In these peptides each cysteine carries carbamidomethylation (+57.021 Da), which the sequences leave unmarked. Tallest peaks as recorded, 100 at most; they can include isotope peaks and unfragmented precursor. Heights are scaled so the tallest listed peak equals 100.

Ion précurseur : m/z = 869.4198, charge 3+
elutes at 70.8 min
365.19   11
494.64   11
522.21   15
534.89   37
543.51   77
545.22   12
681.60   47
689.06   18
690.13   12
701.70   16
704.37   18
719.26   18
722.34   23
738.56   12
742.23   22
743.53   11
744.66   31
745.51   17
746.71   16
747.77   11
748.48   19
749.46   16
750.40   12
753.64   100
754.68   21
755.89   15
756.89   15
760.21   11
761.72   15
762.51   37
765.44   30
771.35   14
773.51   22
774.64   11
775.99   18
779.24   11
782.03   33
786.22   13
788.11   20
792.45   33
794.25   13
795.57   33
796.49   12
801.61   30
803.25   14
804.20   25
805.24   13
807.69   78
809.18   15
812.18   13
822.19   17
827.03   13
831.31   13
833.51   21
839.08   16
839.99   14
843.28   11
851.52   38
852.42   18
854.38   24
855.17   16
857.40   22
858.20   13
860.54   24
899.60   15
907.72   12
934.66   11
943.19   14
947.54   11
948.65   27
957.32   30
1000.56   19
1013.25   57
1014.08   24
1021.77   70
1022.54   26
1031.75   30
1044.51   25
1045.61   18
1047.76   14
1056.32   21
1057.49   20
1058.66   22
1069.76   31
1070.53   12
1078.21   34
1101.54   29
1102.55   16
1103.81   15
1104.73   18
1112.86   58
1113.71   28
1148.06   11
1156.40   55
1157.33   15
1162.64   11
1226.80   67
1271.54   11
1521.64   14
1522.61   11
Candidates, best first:
* SATRERRLDYQEGPPGVEISCW [confident]
PTMs: only the fixed ones | Molecular formula: C111H172N34O37S | Calculated monoisotopic mass: 2605.2343 Da | Error: +1.2 ppm | Cleavages seen: 13 of 21 | Protein: Inter-alpha-trypsin inhibitor heavy chain H4 (ITIH4, Q14624) | Residues: 905-926 | Taxon: Homo sapiens | Termini: one end was not made by the enzyme
Identified fragments: b12^2 at 753.64 | b9^2 at 543.51 | b18^2 at 1021.77 | b18^3 at 681.60 | b19^2 at 1078.21 | b13^2 at 782.03 | y17^2 at 1031.75 | b21^3 at 801.61 | b17^2 at 957.32 | y10 at 1101.54 | y9 at 1044.51 | b7 at 857.40 | b11^2 at 689.06 | y9 iso1 at 1045.61 | y10 iso1 at 1102.55 | y13 at 1521.64 | b7 iso1 at 858.20 | b5 at 545.22 | b16^2 at 907.72 | y8 at 947.54 | y2 at 365.19 | y13 iso1 at 1522.61

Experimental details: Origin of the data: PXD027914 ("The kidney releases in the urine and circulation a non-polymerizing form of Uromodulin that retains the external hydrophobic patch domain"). The sample was prepared from Homo sapiens. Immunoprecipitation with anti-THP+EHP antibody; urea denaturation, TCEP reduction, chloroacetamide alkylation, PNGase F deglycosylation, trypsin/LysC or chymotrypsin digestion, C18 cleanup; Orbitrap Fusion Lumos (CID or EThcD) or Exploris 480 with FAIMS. The sample: method: Orbitrap Fusion Lumos, chymotrypsin digest, CID. Digestion enzyme: chymotrypsin. Frag. method: CID. The fragment scans are low resolution (about ±0.5 m/z).